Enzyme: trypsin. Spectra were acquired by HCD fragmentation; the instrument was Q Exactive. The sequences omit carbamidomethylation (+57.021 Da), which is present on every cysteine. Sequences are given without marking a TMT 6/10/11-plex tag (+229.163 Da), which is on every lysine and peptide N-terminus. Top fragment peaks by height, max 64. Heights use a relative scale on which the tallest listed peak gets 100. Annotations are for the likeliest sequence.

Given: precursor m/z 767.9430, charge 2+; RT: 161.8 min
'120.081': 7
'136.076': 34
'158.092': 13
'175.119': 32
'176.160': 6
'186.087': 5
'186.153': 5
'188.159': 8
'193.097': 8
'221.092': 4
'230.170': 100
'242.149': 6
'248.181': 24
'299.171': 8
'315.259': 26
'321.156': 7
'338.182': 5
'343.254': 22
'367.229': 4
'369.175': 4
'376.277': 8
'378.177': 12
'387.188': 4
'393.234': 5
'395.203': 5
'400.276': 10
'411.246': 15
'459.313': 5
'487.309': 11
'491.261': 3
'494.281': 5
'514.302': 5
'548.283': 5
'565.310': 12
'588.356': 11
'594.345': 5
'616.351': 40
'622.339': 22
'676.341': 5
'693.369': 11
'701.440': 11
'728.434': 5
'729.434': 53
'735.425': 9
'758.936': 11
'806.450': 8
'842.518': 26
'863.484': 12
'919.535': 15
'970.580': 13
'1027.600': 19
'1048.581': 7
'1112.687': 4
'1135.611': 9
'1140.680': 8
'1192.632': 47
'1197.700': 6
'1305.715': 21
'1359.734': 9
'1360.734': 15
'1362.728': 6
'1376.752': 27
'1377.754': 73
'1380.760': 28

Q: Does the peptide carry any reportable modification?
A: No reportable modification.

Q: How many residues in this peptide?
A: 12 amino acid residues.

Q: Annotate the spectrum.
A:
175.119: y1
338.182: y2
395.203: y3
565.310: y5
693.369: y6
806.450: y7
919.535: y8
1048.581: y9
1135.611: y10
1192.632: y11
343.254: b1
400.276: b2
487.309: b3
616.351: b4
729.434: b5
842.518: b6
970.580: b7
1027.600: b8
1140.680: b9
1197.700: b10
158.092: y1-NH3
321.156: y2-NH3
378.177: y3-NH3
491.261: y4-NH3
548.283: y5-NH3
676.341: y6-NH3
315.259: a1
459.313: a3
588.356: a4
701.440: a5
1112.687: a9
758.936: prec-H2O²⁺
186.087: internal QG
193.097: internal GY-CO
221.092: internal GY
242.149: internal IQ
299.171: internal IQG
387.188: internal GSEL
136.076: Y immonium
230.170: whole tag

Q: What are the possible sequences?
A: LGSELIQGLGYR, very high, 99%

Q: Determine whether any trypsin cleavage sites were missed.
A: No missed cleavages.

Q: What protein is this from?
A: Cell surface hyaluronidase CEMIP2 (CEMIP2, Q9UHN6), residues 334 to 345.

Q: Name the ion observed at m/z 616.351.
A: The ion b4 gives the peak at m/z 616.351; it corresponds to the first 4 residues (LGSE), charge 1+.